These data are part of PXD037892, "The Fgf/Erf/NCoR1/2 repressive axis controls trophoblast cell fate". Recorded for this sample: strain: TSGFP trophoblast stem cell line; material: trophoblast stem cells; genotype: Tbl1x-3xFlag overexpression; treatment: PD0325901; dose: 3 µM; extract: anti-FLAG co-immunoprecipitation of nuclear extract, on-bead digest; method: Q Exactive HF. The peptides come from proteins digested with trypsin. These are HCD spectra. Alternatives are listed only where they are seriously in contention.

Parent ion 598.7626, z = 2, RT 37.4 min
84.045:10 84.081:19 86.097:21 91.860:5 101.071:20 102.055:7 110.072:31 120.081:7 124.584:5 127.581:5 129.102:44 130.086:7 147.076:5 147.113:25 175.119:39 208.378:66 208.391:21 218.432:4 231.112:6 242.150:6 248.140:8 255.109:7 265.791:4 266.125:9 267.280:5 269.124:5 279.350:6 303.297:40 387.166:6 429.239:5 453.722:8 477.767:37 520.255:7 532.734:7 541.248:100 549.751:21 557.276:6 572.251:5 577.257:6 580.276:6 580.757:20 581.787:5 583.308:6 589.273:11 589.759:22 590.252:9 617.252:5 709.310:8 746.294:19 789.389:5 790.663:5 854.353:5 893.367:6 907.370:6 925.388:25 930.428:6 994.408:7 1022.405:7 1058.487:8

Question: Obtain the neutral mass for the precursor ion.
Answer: Take the m/z, subtract 1.00728, multiply what remains by 2, and you get 1195.511 Da.

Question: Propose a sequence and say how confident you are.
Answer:
  DRSEEEFER | 0.99

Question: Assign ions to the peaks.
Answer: 541.25 y8++, 175.12 y1+, 925.39 y7+, 589.76 precursor-H2O++, 746.29 b6+, 84.05 imm(E-H2O), 590.25 precursor-NH3++, 709.31 y5+, 102.06 imm(E), 1022.41 b8+, 120.08 imm(F), 532.73 y8-NH3++, 994.41 a8+, 255.11 b2-NH3+, 907.37 y7-H2O+, 893.37 b7+, 580.28 y4+, 617.25 b5+

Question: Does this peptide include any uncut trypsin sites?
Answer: 1, on the C-terminal side of R2.

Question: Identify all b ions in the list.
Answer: b5, b6, b7 and b8.